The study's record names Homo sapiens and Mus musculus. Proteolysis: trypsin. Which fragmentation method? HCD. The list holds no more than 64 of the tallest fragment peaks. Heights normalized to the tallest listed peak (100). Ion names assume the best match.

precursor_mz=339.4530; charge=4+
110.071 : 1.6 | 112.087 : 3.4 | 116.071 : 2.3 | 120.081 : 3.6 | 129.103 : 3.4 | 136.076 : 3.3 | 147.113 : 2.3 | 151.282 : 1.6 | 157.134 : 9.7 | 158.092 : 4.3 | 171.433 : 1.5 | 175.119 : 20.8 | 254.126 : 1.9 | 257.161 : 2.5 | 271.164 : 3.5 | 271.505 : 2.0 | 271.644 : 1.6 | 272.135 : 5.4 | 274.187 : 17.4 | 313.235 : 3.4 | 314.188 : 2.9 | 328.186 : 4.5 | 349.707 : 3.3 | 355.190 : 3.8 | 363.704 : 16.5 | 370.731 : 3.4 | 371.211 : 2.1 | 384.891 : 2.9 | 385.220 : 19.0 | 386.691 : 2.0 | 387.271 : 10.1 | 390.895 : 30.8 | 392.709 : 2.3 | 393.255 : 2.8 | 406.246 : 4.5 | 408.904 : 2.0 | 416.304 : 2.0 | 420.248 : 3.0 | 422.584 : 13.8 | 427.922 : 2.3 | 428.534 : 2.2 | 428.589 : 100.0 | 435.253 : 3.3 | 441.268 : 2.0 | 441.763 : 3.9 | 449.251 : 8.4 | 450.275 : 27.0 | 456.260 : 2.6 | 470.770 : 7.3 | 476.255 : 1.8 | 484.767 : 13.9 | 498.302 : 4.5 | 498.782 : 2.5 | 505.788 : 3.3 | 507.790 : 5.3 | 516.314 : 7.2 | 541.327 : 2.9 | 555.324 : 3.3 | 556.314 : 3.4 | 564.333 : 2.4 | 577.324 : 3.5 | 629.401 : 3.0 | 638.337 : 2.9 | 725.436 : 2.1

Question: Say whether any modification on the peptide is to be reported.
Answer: No modifications to list.

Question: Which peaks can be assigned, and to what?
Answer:
imm R-NH3 112.09
a2 157.13
y1-NH3 158.09
y1 175.12
y2-NH3 257.16
int(RD) 272.14
y2 274.19
a3 313.24
b6-NH3++ 355.19
b6++ 363.70
int(LRD) 385.22
y3 387.27
y9+++ 390.90
y6++ 393.26
b7++ 420.25
y10+++ 428.59
y7-H2O++ 441.27
y7-NH3++ 441.76
y7++ 450.28
b4 456.26
b8-NH3++ 476.26
b8++ 484.77
y4-H2O 498.30
y8-H2O++ 498.78
y8++ 507.79
y4 516.31
y9-NH3++ 577.32
y5 629.40

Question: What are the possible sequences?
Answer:
#1 ALRDNRIELVR (prob. 99%)

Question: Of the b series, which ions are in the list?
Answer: b4, b6, b7 and b8.

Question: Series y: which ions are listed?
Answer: y1, y2, y3, y4, y5, y6, y7, y8, y9 and y10.

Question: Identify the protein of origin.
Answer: Cell adhesion molecule 2 (CADM2, Q8N3J6, Homo sapiens), residues 71 to 81; it is shared, with other genes numbering 1.